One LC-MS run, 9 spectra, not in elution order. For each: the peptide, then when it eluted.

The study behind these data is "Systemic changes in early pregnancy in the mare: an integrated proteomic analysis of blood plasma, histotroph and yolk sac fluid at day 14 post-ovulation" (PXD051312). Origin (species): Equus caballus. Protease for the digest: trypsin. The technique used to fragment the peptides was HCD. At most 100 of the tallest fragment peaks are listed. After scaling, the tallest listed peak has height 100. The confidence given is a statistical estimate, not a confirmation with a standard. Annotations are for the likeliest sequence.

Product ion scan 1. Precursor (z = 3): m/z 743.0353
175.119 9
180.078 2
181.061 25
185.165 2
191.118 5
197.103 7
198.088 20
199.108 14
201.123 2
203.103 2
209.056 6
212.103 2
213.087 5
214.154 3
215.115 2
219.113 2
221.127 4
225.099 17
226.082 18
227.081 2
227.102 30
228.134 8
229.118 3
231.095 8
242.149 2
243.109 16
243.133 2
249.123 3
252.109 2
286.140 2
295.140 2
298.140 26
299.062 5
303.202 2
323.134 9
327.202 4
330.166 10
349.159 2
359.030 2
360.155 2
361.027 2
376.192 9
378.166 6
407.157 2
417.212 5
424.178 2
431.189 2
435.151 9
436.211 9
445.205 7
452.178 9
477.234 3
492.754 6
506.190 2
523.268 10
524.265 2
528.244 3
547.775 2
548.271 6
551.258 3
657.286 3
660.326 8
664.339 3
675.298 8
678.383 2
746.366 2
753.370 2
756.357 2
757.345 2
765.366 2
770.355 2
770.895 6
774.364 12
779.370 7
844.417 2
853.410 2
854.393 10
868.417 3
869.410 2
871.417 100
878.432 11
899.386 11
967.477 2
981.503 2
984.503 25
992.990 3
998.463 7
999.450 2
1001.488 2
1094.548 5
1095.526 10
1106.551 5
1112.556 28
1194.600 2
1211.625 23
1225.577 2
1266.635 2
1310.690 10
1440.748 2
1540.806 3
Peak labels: 175.119: y1 +R, 376.192: y3 +SN, 523.268: y4 +F, 660.326: y5 +H, 774.364: y6 +N, 871.417: y7 +P, 436.211: y7^2, 984.503: y8 +L, 492.754: y8^2, 1112.556: y9 +Q, 1211.625: y10 +V, 1310.690: y11 +V, 1540.806: y13 +TE, 770.895: y13^2, 844.417: y14^2 +F, 992.990: y17^2 +PEA, 243.109: b2 +QN, 756.357: y6-18, 757.345: y6-17, 853.410: y7-18, 854.393: y7-17, 967.477: y8-17, 1094.548: y9-18, 1095.526: y9-17, 547.775: y9-18^2, 548.271: y9-17^2, 1194.600: y10-17, 225.099: b2-18, 226.082: b2-17, 323.134: b3-17, 452.178: b4-17, 770.355: b7-18, 899.386: b8-18, 998.463: b9-18, 999.450: b9-17, 1225.577: b11-18, 215.115: a2, 191.118: internal-AF-28, 199.108: internal-PE-28, 201.123: internal-EV-28, 203.103: internal-TE-28, 212.103: internal-NP, 213.087: internal-TE-18, 214.154: internal-QL-28, 219.113: internal-AF, 221.127: internal-FT-28, 227.102: internal-PE, 228.134: internal-VQ, 229.118: internal-EV, 231.095: internal-TE, 242.149: internal-QL, 249.123: internal-FT, 252.109: internal-NH, 298.140: internal-PEA, 327.202: internal-VVQ, 330.166: internal-TEV, 349.159: internal-PNH, 360.155: internal-FTE-18, 378.166: internal-FTE, 445.205: internal-PEAF, 477.234: internal-FTEV, 675.298: internal-PEAFTE
Top hit: QNPEAFTEVVQLPNHFSNR (confidence 99%)
RT (min): 85.6

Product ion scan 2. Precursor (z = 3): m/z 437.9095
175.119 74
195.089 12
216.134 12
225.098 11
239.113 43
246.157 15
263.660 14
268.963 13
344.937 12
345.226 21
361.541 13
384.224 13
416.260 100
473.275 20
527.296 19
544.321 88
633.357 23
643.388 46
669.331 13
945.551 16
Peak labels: 175.119: y1 +R, 246.157: y2 +A, 345.226: y3 +V, 416.260: y4 +A, 544.321: y5 +Q, 643.388: y6 +V, 945.551: y9 +SSK, 473.275: y9^2, 361.541: y10^3 +H, 669.331: b7, 527.296: y5-17, 216.134: internal-SK, 225.098: internal-HS, 239.113: internal-TH
Top hit: GATHSSKVQAVAR (confidence 99%)
RT (min): 22.3

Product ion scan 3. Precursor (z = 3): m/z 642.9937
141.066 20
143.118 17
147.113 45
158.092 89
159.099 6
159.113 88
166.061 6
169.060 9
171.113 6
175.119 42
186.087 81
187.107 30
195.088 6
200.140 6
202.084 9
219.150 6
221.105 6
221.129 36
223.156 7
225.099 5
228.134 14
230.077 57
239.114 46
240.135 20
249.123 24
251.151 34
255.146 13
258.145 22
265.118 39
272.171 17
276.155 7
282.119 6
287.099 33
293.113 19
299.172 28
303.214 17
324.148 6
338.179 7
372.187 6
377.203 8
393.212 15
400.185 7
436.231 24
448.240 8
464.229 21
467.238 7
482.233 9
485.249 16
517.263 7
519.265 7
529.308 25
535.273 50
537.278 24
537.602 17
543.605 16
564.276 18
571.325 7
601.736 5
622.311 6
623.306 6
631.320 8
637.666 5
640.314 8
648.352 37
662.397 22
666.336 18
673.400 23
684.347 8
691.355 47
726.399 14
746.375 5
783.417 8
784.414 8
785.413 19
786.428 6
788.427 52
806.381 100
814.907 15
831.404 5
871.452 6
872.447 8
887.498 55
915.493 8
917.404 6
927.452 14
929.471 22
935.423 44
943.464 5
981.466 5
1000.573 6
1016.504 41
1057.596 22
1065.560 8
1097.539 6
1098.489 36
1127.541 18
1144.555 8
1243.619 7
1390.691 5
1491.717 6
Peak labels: 147.113: y1 +K, 276.155: y2 +E, 377.203: y3 +T, 448.240: y4 +A, 535.273: y5 +S, 648.352: y6 +L, 785.413: y7 +H, 393.212: y7^2, 872.447: y8 +S, 929.471: y9 +G, 1016.504: y10 +S, 1144.555: y11 +Q, 1243.619: y12 +V, 622.311: y12^2, 1390.691: y13 +F, 746.375: y14^2 +T, 814.907: y15^2 +H, 543.605: y15^3, 871.452: y16^2 +I, 186.087: b2 +NA, 299.172: b3 +I, 436.231: b4 +H, 537.278: b5 +T, 684.347: b6 +F, 783.417: b7 +V, 640.314: b12^2, 258.145: y2-18, 517.263: y5-18, 1127.541: y11-17, 564.276: y11-17^2, 806.381: y15-17^2, 169.060: b2-17, 519.265: b5-18, 666.336: b6-18, 981.466: b9-17, 158.092: a2, 200.140: internal-VQ-28, 221.105: internal-HT-18, 221.129: internal-TF-28, 223.156: internal-IH-28, 225.099: internal-SH, 228.134: internal-VQ, 239.114: internal-HT, 249.123: internal-TF, 251.151: internal-IH, 282.119: internal-GSH, 338.179: internal-SHL, 372.187: internal-VQSG, 485.249: internal-HTFV
Top hit: NAIHTFVQSGSHLSATEK (confidence 99%)
RT (min): 52.1

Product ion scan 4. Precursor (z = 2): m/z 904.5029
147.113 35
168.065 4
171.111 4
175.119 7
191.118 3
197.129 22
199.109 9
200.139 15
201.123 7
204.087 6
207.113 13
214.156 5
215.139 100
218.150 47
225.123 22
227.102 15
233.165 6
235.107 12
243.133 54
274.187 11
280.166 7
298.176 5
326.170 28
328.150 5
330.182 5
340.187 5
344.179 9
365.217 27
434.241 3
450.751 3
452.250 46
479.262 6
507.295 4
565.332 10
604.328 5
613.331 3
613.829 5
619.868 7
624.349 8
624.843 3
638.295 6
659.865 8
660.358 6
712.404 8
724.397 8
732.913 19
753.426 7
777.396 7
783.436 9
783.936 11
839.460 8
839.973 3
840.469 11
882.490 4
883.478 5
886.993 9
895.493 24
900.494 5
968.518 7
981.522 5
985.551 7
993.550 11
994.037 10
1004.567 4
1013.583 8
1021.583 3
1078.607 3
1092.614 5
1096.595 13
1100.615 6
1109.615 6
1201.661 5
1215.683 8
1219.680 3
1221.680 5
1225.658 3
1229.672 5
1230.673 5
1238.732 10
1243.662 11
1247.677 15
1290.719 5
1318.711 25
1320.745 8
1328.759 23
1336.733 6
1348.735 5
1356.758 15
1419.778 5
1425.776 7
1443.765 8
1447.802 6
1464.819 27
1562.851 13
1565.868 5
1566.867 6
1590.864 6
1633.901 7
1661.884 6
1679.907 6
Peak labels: 147.113: y1 +K, 218.150: y2 +A, 365.217: y3 +F, 452.250: y4 +S, 565.332: y5 +I, 712.404: y6 +F, 1238.732: y10, 619.868: y10^2, 1464.819: y12 +PE, 732.913: y12^2, 1565.868: y13 +T, 783.436: y13^2, 839.973: y14^2 +L, 243.133: b2 +EL, 344.179: b3 +T, 839.460: b7, 1096.595: b9 +EK, 1243.662: b10 +F, 1356.758: b11 +I, 1443.765: b12 +S, 1590.864: b13 +F, 1661.884: b14 +A, 200.139: y2-18, 201.123: y2-17, 434.241: y4-18, 1221.680: y10-17, 1447.802: y12-17, 724.397: y12-17^2, 225.123: b2-18, 326.170: b3-18, 1225.658: b10-18, 613.331: b10-18^2, 613.829: b10-17^2, 1425.776: b12-18, 215.139: a2, 1328.759: a11, 1562.851: a13, 1633.901: a14, 895.493: precursor-18^2, 171.111: internal-TP-28, 199.109: internal-TP, 207.113: internal-SF-28, 227.102: internal-PE, 235.107: internal-SF, 328.150: internal-TPE, 340.187: internal-PEL, 753.426: internal-PELREK, 783.936: y13^2 isotope, 1566.867: y13 isotope
Top hit: ELTPELREKFISFAK (confidence 99%)
RT (min): 77.4

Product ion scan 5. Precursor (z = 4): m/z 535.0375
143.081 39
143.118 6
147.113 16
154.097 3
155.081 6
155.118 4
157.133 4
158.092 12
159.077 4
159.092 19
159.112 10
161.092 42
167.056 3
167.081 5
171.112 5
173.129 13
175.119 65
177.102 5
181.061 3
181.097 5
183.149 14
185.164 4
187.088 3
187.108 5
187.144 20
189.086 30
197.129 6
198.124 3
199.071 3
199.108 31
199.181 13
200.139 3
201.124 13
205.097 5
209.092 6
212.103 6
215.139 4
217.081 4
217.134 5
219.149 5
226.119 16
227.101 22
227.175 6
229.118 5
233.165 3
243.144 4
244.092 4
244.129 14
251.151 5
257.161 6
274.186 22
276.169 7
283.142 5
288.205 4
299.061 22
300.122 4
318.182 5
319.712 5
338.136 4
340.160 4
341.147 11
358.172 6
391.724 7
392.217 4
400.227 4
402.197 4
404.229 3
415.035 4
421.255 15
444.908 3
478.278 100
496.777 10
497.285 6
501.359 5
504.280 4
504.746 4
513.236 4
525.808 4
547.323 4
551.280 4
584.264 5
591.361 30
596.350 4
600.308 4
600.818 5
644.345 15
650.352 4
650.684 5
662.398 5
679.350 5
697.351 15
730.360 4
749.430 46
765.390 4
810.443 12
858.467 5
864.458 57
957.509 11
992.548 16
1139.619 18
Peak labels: 175.119: y1 +R, 274.186: y2 +V, 421.255: y3 +F, 478.278: y4 +G, 591.361: y5 +L, 662.398: y6 +A, 749.430: y7 +S, 864.458: y8 +D, 992.548: y9 +K, 496.777: y9^2, 1139.619: y10 +F, 650.352: y17^3, 189.086: b2 +ST, 158.092: y1-17, 257.161: y2-17, 404.229: y3-17, 161.092: a2, 143.118: internal-LG-28, 159.077: internal-SA, 171.112: internal-LG, 177.102: internal-GF-28, 181.097: internal-TP-18, 199.108: internal-TP, 199.181: internal-LL-28, 201.124: internal-DL-28, 205.097: internal-GF, 209.092: internal-PE-18, 227.101: internal-PE, 227.175: internal-LL, 229.118: internal-DL, 243.144: internal-NK, 244.092: internal-EN, 244.129: internal-KD, 276.169: internal-FK, 318.182: internal-LGF, 341.147: internal-PEN, 358.172: internal-NKD, 402.197: internal-KDSA, 504.280: internal-LFKD, 584.264: internal-PENKD, 697.351: internal-PENKDL, 650.684: y17^3 isotope
Top hit: STPENKDLLFKDSALGFVR (confidence 99%)
RT (min): 78.8

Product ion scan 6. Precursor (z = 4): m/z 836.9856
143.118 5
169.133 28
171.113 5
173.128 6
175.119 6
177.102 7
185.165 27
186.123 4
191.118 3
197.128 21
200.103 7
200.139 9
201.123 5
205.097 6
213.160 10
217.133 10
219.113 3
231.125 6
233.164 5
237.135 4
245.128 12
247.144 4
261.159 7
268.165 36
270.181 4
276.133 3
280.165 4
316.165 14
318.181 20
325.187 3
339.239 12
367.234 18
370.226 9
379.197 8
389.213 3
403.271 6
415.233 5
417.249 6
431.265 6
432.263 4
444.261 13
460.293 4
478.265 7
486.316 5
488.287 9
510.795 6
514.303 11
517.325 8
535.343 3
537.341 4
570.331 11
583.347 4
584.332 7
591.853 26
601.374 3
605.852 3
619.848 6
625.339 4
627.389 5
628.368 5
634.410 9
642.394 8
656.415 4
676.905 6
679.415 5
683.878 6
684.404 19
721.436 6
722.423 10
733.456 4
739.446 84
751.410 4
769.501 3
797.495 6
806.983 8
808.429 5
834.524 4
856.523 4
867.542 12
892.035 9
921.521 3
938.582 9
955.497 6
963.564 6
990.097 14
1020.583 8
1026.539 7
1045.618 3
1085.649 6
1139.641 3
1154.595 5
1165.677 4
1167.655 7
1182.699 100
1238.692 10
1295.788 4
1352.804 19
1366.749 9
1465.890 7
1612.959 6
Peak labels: 175.119: y1 +R, 432.263: y4 +GSL, 642.394: y6 +PL, 739.446: y7 +P, 370.226: y7^2, 867.542: y8 +K, 938.582: y9 +A, 1085.649: y10 +F, 1182.699: y11 +P, 591.853: y11^2, 1295.788: y12 +I, 1352.804: y13 +G, 676.905: y13^2, 1465.890: y14 +L, 733.456: y14^2, 1612.959: y15 +F, 806.983: y15^2, 856.523: y16^2 +V, 892.035: y17^2 +A, 990.097: y19^2 +PV, 213.160: b2 +VL, 270.181: b3 +G, 634.410: b6 +KHV, 721.436: b7 +S, 834.524: b8 +L, 963.564: b9 +E, 1020.583: b10 +G, 510.795: b10^2, 1167.655: b11 +F, 584.332: b11^2, 1238.692: b12 +A, 619.848: b12^2, 1366.749: b13 +Q, 683.878: b13^2, 415.233: y4-17, 722.423: y7-17, 1165.677: y11-17, 583.347: y11-17^2, 1045.618: y20-17^2, 517.325: b5-18, 185.165: a2, 143.118: internal-LG-28, 169.133: internal-PV-28, 171.113: internal-LG, 173.128: internal-SL-28, 177.102: internal-GF-28, 186.123: internal-GK, 191.118: internal-FA-28, 197.128: internal-PV, 200.103: internal-AQ, 200.139: internal-AK, 201.123: internal-SL, 205.097: internal-GF, 217.133: internal-PF-28, 219.113: internal-FA, 233.164: internal-FL-28, 237.135: internal-HV, 245.128: internal-PF, 247.144: internal-VF, 261.159: internal-FL, 268.165: internal-PVA, 276.133: internal-GFA, 316.165: internal-PFA, 318.181: internal-AVF, 325.187: internal-QPV, 367.234: internal-PVAV, 417.249: internal-VAVF, 431.265: internal-AVFL, 444.261: internal-PFAK, 514.303: internal-PVAVF, 627.389: internal-PVAVFL
Top hit: VLGKHVSLEGFAQPVAVFLGIPFAKPPLGSLR (confidence 99%)
RT (min): 105.7

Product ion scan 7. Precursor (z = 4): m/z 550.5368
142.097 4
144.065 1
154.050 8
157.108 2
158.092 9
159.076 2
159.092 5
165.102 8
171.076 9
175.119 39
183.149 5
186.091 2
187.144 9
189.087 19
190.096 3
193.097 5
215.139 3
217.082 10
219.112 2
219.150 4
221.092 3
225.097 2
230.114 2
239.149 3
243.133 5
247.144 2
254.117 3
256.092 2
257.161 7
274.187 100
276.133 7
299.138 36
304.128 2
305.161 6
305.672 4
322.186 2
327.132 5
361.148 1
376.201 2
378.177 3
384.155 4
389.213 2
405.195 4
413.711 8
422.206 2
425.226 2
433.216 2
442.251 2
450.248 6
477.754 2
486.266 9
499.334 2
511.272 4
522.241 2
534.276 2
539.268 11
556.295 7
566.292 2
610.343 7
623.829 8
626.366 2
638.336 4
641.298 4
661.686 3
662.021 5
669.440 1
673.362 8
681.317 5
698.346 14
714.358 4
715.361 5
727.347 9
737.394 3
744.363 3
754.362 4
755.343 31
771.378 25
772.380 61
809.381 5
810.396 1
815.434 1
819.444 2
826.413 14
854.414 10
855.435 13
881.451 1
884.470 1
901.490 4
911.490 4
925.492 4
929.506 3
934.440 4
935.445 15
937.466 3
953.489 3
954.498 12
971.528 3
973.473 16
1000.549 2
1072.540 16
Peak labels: 175.119: y1 +R, 274.187: y2 +V, 389.213: y3 +D, 971.528: y8, 486.266: y8^2, 623.829: y10^2 +FQ, 673.362: y11^2 +V, 661.686: y17^3, 217.082: b2 +SE, 641.298: b6, 755.343: b7 +N, 378.177: b7^2, 854.414: b8 +V, 953.489: b9 +V, 157.108: y1-18, 158.092: y1-17, 257.161: y2-17, 744.363: y6-17, 954.498: y8-17, 477.754: y8-17^2, 256.092: b3-18, 189.087: a2, 727.347: a7, 826.413: a8, 425.226: internal-GPRN, 698.346: internal-PLSRED, 662.021: y17^3 isotope
Top hit: SEGPRNNVVFQPLSREDVR (confidence 99%)
Probable co-eluting peptide: YYGYTGAFR (2+, m/z 549.25): 322.186: y2, 327.132: b2, 384.155: b3, 450.248: y4, 714.358: y6, 771.378: y7, 934.440: y8
RT (min): 57.4

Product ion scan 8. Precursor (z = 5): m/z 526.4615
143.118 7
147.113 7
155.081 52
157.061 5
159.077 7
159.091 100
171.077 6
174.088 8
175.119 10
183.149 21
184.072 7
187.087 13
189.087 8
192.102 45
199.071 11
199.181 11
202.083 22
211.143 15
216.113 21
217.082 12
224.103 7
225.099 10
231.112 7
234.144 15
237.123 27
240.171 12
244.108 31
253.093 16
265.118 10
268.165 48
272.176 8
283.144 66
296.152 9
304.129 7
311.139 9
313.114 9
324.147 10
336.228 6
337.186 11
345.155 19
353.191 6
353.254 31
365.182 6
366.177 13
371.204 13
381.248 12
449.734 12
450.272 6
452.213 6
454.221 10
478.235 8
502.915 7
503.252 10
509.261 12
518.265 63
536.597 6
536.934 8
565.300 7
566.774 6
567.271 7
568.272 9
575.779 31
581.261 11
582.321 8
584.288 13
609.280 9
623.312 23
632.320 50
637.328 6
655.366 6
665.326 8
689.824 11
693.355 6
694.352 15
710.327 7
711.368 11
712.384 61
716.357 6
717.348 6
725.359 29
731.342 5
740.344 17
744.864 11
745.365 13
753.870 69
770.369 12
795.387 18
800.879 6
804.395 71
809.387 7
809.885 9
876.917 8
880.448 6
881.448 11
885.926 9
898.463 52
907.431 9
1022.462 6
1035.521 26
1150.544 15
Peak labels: 147.113: y1 +K, 234.144: y2 +S, 371.204: y3 +H, 655.366: y5 +QR, 712.384: y6 +G, 898.463: y7 +W, 449.734: y7^2, 1035.521: y8 +H, 518.265: y8^2, 1150.544: y9 +D, 575.779: y9^2, 632.320: y10^2 +L, 725.359: y11^2 +W, 753.870: y12^2 +G, 502.915: y12^3, 804.395: y13^2 +T, 536.597: y13^3, 885.926: y14^2 +Y, 155.081: b2 +GP, 268.165: b3 +L, 381.248: b4 +I, 582.321: b6 +NS, 711.368: b7 +E, 353.191: y3-18, 880.448: y7-18, 509.261: y8-18^2, 566.774: y9-18^2, 623.312: y10-18^2, 716.357: y11-18^2, 744.864: y12-18^2, 795.387: y13-18^2, 876.917: y14-18^2, 565.300: b6-17, 693.355: b7-18, 240.171: a3, 353.254: a4, 159.077: internal-TG, 174.088: internal-NS-28, 183.149: internal-PL-28, 184.072: internal-NS-18, 189.087: internal-SE-28, 199.071: internal-SE-18, 202.083: internal-NS, 211.143: internal-PL, 216.113: internal-GW-28, 217.082: internal-SE, 225.099: internal-HS, 237.123: internal-YT-28, 244.108: internal-GW, 253.093: internal-DH, 265.118: internal-YT, 283.144: internal-FY-28, 296.152: internal-HW-28, 311.139: internal-FY, 324.147: internal-HW, 345.155: internal-TGW, 366.177: internal-LDH, 159.091: W immonium, 503.252: y12^3 isotope, 536.934: y13^3 isotope, 567.271: y9-18^2 isotope, 745.365: y12-18^2 isotope
Top hit: GPLINSEFYTGWLDHWGQRHSK (confidence 99%)
RT (min): 93.1

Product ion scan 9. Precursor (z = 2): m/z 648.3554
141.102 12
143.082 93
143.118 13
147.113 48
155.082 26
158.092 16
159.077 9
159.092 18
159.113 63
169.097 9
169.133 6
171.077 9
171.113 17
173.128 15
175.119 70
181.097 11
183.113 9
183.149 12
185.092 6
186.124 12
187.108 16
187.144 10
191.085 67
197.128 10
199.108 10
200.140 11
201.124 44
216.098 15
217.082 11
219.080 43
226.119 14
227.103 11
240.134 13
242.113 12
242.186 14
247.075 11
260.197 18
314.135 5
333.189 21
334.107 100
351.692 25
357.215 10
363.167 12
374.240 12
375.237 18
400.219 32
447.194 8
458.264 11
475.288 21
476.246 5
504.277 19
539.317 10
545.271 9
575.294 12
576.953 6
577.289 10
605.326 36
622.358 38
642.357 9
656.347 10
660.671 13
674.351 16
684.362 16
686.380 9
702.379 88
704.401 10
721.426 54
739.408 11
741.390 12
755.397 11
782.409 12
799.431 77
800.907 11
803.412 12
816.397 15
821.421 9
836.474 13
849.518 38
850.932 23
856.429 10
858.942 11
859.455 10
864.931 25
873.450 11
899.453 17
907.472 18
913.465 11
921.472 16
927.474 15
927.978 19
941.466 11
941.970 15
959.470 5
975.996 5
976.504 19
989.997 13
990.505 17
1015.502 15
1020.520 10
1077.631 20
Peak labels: 147.113: y1 +K, 260.197: y2 +L, 374.240: y3 +N, 475.288: y4 +T, 622.358: y5 +F, 721.426: y6 +V, 849.518: y7 +K, 1077.631: y9 +DL, 539.317: y9^2, 219.080: b2 +SM, 334.107: b3 +D, 447.194: b4 +L, 674.351: b6 +KV, 821.421: b7 +F, 242.186: y2-18, 357.215: y3-17, 458.264: y4-17, 605.326: y5-17, 704.401: y6-17, 656.347: b6-18, 803.412: b7-18, 191.085: a2, 363.167: internal-FTN, 375.237: internal-KVF
Top hit: SMDLKVFTNLK (confidence 99%)
RT (min): 76.0